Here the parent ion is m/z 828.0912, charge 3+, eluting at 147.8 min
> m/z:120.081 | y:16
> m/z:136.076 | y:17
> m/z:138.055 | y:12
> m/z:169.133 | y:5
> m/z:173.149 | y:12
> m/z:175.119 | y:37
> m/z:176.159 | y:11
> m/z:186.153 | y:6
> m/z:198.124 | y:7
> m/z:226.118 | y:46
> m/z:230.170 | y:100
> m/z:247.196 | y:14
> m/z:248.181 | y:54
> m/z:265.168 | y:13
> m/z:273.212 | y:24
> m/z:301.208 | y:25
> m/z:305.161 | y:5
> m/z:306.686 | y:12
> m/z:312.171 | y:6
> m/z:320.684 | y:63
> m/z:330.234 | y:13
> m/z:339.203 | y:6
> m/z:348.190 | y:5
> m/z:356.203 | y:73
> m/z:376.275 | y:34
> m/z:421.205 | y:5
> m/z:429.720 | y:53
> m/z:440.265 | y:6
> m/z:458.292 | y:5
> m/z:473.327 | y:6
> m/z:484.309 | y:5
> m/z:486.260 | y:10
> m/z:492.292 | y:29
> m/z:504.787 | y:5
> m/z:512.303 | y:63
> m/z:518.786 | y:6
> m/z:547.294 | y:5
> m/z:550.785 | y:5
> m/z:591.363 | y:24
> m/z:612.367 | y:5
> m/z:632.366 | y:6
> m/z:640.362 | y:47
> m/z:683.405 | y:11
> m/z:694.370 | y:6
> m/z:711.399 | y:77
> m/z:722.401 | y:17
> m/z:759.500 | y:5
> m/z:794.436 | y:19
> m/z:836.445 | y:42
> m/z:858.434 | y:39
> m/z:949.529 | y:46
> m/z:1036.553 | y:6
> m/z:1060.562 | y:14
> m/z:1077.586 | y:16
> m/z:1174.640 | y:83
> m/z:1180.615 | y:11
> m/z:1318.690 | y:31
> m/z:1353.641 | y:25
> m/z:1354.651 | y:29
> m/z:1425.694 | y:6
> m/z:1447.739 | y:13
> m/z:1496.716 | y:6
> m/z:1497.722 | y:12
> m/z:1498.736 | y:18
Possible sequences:
#1 (+229.16)-M(+15.99)QAQAM(+15.99)LEGSPQLNMVGLFR [highly likely]
Modified residues: a TMT 6/10/11-plex tag on the N-terminus, oxidation on M1 and oxidation on M6
Formula: C103[13C]4H177N28[15N]O32S3
Precursor error: +5.5 ppm
Explained intensity: 49%
Cleavages seen: 10 of 19
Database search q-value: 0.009
Species: Homo sapiens
Measured neutral mass: 2481.252 Da
Order not shown by the fragments: M1-L7, G9-S10, G17-F19
Peaks accounted for: 120.081 (Imm-F), 175.119 (y1), 230.170 (tag ion), 305.161 (y2-17), 339.203 (int(PQL)), 492.292 (y4), 512.303 (b3-64), 591.363 (y5), 640.362 (b4-64), 711.399 (b5-64), 722.401 (y6), 836.445 (y7), 858.434 (b6-64), 949.529 (y8), 1060.562 (y9-17), 1077.586 (y9), 1174.640 (y10), 1318.690 (y12), 1447.739 (y13)

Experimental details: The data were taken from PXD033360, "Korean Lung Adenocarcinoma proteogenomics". Species of origin: Homo sapiens. Conditions of this sample: material: lung tissue; clinical group: never-smoker lung adenocarcinoma without EGFR or ALK alteration; extract: tryptic peptides, high-pH reversed-phase fraction, global proteome; fraction: 3. Proteolysis was carried out with trypsin. Spectra from Q Exactive, fragmentation method HCD.